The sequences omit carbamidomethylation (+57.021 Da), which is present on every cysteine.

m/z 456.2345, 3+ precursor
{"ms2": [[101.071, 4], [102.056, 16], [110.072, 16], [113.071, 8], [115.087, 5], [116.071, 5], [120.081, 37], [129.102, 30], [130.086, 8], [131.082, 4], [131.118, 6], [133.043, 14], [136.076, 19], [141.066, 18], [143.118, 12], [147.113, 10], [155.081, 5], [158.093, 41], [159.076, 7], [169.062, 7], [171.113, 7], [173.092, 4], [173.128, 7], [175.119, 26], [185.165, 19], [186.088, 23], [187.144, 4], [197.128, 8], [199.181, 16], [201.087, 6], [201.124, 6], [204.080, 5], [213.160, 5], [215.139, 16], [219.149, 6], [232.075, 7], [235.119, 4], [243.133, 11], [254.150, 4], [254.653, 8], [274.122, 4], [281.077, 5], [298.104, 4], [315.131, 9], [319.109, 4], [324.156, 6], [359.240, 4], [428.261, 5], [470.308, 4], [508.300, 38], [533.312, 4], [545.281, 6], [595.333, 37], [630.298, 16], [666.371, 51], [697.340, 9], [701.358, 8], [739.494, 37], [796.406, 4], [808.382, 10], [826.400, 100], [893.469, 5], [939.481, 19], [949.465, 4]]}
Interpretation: NAELICASPHVR (high)
Monoisotopic mass: 1365.6823 Da; Precursor mass error: -0.5 ppm; Intensity explained: 59%; Bonds covered: 8 of 11; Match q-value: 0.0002; Species: Trypanosoma brucei; Residues the ladder does not order: N1-A2, P9-V11
Interpreted peaks: 102.056 is imm. E | 110.072 is imm. H | 131.082 is int(AS-28) | 133.043 is imm. C(cam) | 141.066 is int(AS-18) | 158.093 is a2 | 159.076 is int(AS) | 169.062 is b2-17 | 173.092 is int(AE-28) | 175.119 is y1 | 186.088 is b2 | 201.087 is int(AE) | 204.080 is int(CA-28) | 215.139 is int(EL-28) | 232.075 is int(CA) | 235.119 is int(PH) | 243.133 is int(EL) | 254.653 is y4^2 | 274.122 is int(IC) | 298.104 is b3-17 | 315.131 is b3 | 319.109 is int(CAS) | 508.300 is y4 | 595.333 is y5 | 666.371 is y6 | 808.382 is y7-18 | 826.400 is y7 | 939.481 is y8

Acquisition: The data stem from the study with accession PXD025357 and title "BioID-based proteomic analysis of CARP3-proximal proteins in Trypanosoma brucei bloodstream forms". The sample was sourced from Trypanosoma brucei. Recorded for this sample: material: cells; time: bloodstream form. Digested with trypsin. Instrument used: Q Exactive. These are deconvoluted peaks, so an ion of higher charge, the precursor included, can appear at its 1+ m/z.